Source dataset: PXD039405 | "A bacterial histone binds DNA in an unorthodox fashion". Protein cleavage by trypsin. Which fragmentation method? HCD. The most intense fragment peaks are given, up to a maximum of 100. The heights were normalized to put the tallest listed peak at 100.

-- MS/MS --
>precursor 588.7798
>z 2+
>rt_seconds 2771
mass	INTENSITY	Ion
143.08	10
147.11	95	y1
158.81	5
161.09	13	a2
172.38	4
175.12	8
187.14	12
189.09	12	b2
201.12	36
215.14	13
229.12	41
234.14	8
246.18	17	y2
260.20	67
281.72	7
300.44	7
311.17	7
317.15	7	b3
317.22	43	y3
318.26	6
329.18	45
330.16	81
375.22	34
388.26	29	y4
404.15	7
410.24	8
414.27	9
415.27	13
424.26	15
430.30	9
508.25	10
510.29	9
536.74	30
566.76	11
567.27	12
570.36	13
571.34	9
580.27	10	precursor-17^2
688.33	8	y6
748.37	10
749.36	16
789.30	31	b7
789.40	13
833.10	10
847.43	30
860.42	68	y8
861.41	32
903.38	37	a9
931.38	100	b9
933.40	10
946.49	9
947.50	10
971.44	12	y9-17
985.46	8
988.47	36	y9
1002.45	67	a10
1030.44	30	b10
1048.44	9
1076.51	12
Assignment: TSQATYDAAVK with a sodium ion in place of a proton (+21.982 Da); the site is not settled
Certainty: 0.90
Protein's organism: Bdellovibrio bacteriovorus
Measured neutral mass: 1175.545 Da